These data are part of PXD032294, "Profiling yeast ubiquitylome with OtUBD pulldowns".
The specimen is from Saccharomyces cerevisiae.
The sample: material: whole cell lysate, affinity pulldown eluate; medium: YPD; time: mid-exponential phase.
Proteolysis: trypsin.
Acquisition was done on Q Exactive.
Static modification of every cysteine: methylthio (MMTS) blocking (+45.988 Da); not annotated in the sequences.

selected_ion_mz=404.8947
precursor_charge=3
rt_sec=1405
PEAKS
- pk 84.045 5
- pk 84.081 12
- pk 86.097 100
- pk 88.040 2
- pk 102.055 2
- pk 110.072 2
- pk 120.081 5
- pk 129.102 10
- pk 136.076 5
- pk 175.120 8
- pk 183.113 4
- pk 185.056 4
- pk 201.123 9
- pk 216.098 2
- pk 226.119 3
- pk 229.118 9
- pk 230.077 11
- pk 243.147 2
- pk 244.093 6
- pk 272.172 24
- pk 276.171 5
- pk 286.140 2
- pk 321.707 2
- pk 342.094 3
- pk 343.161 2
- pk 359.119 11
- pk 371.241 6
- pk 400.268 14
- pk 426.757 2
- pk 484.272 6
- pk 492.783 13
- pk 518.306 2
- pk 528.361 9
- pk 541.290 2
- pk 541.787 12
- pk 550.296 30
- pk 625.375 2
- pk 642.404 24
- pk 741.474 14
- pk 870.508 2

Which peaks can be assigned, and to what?
- 84.045: imm(E-H2O)
- 84.081: imm(K-NH3)
- 86.097: imm(L/I)
- 88.040: imm(D)
- 102.055: imm(E)
- 175.120: y1+
- 201.123: a2+
- 216.098: internal NE-CO
- 229.118: b2+
- 230.077: internal DN
- 243.147: internal NK
- 244.093: internal NE
- 272.172: y2+
- 321.707: y5++
- 343.161: b3+
- 359.119: internal DNE
- 371.241: y6++
- 400.268: y3+
- 426.757: y7-H2O++
- 484.272: y8-NH3++
- 492.783: y8++
- 528.361: y4+
- 541.290: y9-H2O++
- 541.787: y9-NH3++
- 550.296: y9++
- 625.375: y5-NH3+
- 642.404: y5+
- 741.474: y6+
- 870.508: y7+

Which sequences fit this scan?
IDNEVNKKPR
Match confidence: 0.99

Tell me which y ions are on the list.
y1, y2, y3, y4, y5, y6, y7, y8 and y9.

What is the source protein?
25S rRNA (uridine(2843)-N(3))-methyltransferase (BMT6, Q12291), residues 180 to 189.